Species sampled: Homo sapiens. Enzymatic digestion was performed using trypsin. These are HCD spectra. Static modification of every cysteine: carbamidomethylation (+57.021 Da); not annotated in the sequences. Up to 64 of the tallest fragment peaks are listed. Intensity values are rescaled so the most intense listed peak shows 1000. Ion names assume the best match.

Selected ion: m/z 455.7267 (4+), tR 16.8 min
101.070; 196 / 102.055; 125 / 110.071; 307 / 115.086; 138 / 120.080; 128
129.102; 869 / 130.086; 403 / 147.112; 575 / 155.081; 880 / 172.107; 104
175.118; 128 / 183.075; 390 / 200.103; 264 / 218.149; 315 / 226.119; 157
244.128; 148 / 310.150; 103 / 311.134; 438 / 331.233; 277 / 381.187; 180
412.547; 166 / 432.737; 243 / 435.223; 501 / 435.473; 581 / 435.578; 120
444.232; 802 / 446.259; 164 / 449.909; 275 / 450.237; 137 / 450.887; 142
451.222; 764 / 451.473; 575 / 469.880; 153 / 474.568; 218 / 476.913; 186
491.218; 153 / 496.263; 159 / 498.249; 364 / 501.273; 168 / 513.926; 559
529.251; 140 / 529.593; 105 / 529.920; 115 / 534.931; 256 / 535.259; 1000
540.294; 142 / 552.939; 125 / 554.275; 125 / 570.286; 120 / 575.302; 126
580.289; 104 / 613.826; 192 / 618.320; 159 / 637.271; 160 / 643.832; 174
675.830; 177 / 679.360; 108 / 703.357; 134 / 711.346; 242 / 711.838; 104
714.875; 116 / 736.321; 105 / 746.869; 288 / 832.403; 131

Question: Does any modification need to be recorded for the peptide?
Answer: Yes. Mods: oxidation on M8.

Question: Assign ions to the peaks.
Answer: 147.112 -> y1 +K | 218.149 -> y2 +A | 331.233 -> y3 +L | 446.259 -> y4 +D | 575.302 -> y5 +E | 703.357 -> y6 +Q | 832.403 -> y7 +E | 554.275 -> y9^2 +M[Oxidation]K | 618.320 -> y10^2 +K | 412.547 -> y10^3 | 675.830 -> y11^2 +D | 450.887 -> y11^3 | 711.346 -> y12^2 +A | 474.568 -> y12^3 | 746.869 -> y13^2 +A | 498.249 -> y13^3 | 200.103 -> b2 +QA | 129.102 -> y1-H2O | 130.086 -> y1-NH3 | 643.832 -> y11-CH4SO^2 | 183.075 -> b2-NH3 | 310.150 -> b3-H2O | 311.134 -> b3-NH3 | 381.187 -> b4-H2O | 736.321 -> b13-H2O^2 | 101.070 -> a1 | 172.107 -> a2 | 451.222 -> p-H2O^4 | 451.473 -> p-NH3^4 | 244.128 -> DK internal | 102.055 -> immonium E

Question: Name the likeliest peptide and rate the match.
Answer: QAQAADKM[Oxidation]KEQEDLAK (99%)